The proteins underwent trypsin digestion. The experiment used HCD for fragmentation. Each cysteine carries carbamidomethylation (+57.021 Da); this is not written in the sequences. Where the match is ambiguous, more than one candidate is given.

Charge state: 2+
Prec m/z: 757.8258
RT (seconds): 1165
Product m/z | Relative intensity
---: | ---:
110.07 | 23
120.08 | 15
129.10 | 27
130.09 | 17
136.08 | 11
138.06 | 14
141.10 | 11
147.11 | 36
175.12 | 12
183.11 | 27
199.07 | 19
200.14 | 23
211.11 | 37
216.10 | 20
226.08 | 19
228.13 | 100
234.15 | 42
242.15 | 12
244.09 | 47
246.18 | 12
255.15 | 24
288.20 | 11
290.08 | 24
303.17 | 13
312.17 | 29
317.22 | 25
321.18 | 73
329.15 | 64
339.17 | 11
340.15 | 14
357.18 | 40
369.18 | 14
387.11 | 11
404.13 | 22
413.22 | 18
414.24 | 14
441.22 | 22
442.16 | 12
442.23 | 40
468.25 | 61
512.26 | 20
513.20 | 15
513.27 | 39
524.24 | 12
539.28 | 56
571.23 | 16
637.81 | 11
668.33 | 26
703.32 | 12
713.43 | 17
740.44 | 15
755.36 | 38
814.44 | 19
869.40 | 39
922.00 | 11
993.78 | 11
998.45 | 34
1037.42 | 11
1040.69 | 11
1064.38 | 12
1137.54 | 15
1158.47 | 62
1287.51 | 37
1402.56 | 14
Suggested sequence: INECENSEAFSSK
ID confidence: secure
Runners-up: none close
Formula: C61H95N17O26S; Calculated monoisotopic mass: 1513.6355 Da; Error: +1.0 ppm; Share of listed intensity explained: 59%; Order taken from the database: I1-N2
Fragment assignments: 120.08 imm. F | 129.10 y1-H2O | 130.09 y1-NH3 | 147.11 y1 | 200.14 a2 | 211.11 b2-NH3 | 216.10 internal NE-CO | 226.08 internal NE-H2O | 228.13 b2 | 234.15 y2 | 244.09 internal NE | 290.08 internal EC | 303.17 y3-H2O | 321.18 y3 | 339.17 b3-H2O | 340.15 b3-NH3 | 357.18 b3 | 369.18 y7-H2O²⁺ | 404.13 internal NEC | 468.25 y4 | 539.28 y5 | 571.23 y10-NH3²⁺ | 668.33 y6 | 755.36 y7 | 869.40 y8 | 998.45 y9 | 1158.47 y10 | 1287.51 y11